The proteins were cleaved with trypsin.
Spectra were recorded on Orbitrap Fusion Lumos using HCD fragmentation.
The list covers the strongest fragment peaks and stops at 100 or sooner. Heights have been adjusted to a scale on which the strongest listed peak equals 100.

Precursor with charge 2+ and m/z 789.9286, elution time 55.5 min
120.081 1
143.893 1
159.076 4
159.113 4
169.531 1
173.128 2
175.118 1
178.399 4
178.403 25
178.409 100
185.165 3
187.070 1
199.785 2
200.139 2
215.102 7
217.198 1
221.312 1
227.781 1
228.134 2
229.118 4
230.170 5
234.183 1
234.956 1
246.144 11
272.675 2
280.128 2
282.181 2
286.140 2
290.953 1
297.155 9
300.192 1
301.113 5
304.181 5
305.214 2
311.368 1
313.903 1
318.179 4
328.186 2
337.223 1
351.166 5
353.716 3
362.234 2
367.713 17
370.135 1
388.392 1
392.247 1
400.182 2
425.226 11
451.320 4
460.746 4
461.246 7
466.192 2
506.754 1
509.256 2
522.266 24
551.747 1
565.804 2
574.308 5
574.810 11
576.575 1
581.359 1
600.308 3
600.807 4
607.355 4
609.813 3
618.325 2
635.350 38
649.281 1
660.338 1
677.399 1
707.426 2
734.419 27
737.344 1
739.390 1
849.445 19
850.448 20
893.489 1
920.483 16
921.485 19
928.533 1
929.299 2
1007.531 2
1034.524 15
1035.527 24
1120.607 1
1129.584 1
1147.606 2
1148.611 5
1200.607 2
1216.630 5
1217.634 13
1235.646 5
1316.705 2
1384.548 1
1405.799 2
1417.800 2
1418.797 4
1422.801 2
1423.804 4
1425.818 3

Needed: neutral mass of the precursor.
1577.843 Da, from (m/z − 1.00728) × 2.

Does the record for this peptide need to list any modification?
Yes, report a TMTpro tag on the N-terminus and carbamidomethylation on C2.

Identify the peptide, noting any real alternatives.
1. (+304.21)-GC(+57.02)IVDANLSVLN: 99%

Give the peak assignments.
y(2) (246.144), b(1) (362.234), b(2) (522.266), b(3) (635.350), b(4) (734.419), b(5) (849.445), b(6) (920.483), b(7) (1034.524), b(8) (1147.606), y(2)-18 (228.134), y(2)-17 (229.118), y(3)-17 (328.186), b(9)-18 (1216.630), a(3) (607.355), int LSV-18 (282.181), int VDA (286.140), int LSV (300.192), int DAN (301.113), int VDAN (400.182), whole tag (305.214), b(5)+i (850.448)

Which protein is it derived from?
Small ribosomal subunit protein eS6 (RPS6, P62753), residues 99 to 110.

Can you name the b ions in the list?
b1, b2, b3, b4, b5, b6, b7 and b8.

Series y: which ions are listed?
y2.

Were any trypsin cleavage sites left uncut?
The peptide contains none.